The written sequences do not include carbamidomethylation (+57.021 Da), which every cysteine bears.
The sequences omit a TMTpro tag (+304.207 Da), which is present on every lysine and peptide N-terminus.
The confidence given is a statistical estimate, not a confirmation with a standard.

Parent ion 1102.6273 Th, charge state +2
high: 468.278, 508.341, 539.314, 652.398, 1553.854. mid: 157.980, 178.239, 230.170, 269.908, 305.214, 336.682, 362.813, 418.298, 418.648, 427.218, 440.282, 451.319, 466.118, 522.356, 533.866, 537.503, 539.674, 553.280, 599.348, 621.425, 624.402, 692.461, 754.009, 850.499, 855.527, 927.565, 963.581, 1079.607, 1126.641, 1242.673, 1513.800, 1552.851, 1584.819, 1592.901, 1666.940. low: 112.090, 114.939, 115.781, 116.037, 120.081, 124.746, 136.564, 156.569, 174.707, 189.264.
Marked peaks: y(1) = 451.319, y(2) = 508.341, y(3) = 621.425, y(4) = 692.461, y(5) = 855.527, y(8) = 1126.641, y(12) = 1552.851, b(1) = 468.278, b(2) = 539.314, b(3) = 652.398, b(5) = 850.499, b(6) = 963.581, a(1) = 440.282, a(3) = 624.402, PTID internal = 427.218, whole tag = 305.214
Potential peptides:
- YAIPTIDAEAYAIGK | confident
PTMs: only the fixed ones
Formula: C90[13C]14H164N18[15N]4O29
Monoisotopic mass: 2203.2386 Da
Precursor error: +0.7 ppm
Intensity explained: 61%
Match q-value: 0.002
Taxon: Homo sapiens
Neutral mass: 2203.240 Da
Residues whose order the peaks leave open: P4-T5, A8-A10

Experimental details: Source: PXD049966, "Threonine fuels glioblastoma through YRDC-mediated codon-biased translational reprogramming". The biological material was derived from Homo sapiens. Sample details: strain: GSC456; material: glioblastoma stem cells; health: glioblastoma; fraction: 04. Enzymatic digestion was performed using trypsin. The peptide ions were fragmented by HCD; the mass spectrometer was Orbitrap Fusion Lumos.